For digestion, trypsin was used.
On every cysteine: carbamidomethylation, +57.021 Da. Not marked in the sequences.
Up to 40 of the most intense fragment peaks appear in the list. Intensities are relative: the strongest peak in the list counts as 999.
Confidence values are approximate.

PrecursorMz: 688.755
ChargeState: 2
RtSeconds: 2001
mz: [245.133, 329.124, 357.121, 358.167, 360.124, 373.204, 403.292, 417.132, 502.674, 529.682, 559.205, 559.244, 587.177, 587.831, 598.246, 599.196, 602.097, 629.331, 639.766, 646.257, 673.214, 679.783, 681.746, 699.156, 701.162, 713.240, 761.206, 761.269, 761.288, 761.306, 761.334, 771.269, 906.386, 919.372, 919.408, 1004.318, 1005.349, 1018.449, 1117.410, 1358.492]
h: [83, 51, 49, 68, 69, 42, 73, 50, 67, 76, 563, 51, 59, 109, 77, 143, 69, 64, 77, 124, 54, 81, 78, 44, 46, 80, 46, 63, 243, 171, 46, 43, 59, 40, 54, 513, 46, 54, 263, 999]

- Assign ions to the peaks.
  - ML internal, 245.13
- LY[Phospho]-CO internal, 329.12
- LY[Phospho] internal, 357.12
- y7++, 559.21
- DY[Phospho]VE internal, 587.18
- b4-NH3, 599.20
- Y[Phospho]DY[Phospho] internal, 602.10
- precursor-H3PO4++, 639.77
- y4, 646.26
- Y[Phospho]DY[Phospho]V internal, 701.16
- b5-H2O, 713.24
- y5, 761.29
- y6, 1004.32
- y7, 1117.41

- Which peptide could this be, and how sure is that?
  QMLY[Phospho]DY[Phospho]VER
Confidence in the match: secure

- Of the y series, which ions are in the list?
  y4, y5, y6 and y7.

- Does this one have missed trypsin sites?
  No site was missed.

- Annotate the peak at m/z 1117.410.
  Ion: y7. m/z: 1117.410. Corresponds to the last 7 residues (LYDYVER), charge 1+.

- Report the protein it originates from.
  DNA polymerase delta subunit 3 (POLD3, Q15054), residues 39 to 47.